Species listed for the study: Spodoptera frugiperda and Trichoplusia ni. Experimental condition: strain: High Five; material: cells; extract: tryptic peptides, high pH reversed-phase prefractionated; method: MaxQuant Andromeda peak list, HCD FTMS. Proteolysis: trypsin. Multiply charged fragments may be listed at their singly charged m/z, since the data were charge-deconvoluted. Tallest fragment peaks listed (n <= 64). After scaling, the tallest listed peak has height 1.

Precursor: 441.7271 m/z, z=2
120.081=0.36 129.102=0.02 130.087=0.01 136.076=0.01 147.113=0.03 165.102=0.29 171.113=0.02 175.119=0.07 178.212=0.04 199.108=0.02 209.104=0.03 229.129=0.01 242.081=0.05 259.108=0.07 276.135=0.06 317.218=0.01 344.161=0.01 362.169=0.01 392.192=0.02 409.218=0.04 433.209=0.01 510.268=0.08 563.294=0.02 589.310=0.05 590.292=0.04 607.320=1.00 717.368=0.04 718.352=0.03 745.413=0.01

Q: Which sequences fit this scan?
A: FQPTYAR 0.98

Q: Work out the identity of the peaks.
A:
y1	175.119
y3	409.218
y4	510.268
y5	607.320
b2	276.135
y2-NH3	229.129
y3-NH3	392.192
y5-H2O	589.310
y5-NH3	590.292
y6-H2O	717.368
y6-NH3	718.352
b2-NH3	259.108
internal PT-CO	171.113
internal PT	199.108
internal PTY-H2O	344.161
internal PTY	362.169
internal PTYA	433.209
imm. F	120.081
imm. Y	136.076